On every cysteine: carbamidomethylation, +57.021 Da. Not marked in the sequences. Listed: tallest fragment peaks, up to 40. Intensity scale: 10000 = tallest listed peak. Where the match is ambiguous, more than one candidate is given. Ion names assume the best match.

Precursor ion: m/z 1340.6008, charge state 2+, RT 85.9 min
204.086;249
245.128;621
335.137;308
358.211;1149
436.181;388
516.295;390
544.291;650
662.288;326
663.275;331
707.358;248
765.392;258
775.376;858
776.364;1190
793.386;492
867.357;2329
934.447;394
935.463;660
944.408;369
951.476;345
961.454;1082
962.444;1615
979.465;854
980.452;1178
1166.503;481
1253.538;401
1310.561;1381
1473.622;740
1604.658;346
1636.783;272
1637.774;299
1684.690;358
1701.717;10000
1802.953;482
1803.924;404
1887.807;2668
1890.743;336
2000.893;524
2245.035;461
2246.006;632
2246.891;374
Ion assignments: y6 at 867.357, y7 +L at 980.452, y9 +GE at 1166.503, y10 +S at 1253.538, y11 +G at 1310.561, y12 +Y at 1473.622, y13 +M at 1604.658, y14 +P at 1701.717, y15 +W at 1887.807, y15^2 at 944.408, y16 +L at 2000.893, y18 +PF at 2245.035, b3 +YGN at 335.137, b4 +T at 436.181, b7 +PFL at 793.386, b8 +W at 979.465, y14-17 at 1684.690, b6-18 at 662.288, b6-17 at 663.275, b7-18 at 775.376, b7-17 at 776.364, b8-18 at 961.454, b8-17 at 962.444, a7 at 765.392, a8 at 951.476, PF internal at 245.128, PFL internal at 358.211, PFLW internal at 544.291
Call: YGNTPFLWPMYGSGELPQCFCR (good, 90%)
Precursor error: +6.0 ppm
Cleavages seen: 12 of 21
From protein: Rab proteins geranylgeranyltransferase component A (100116455, A0A7M7G2A1)
Taxon: Nasonia vitripennis
Observed mass: 2679.187 Da

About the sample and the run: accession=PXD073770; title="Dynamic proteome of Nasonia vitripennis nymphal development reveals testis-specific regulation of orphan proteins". The sample is from Nasonia vitripennis. Digestion protease: trypsin. Recorded on Q Exactive HF.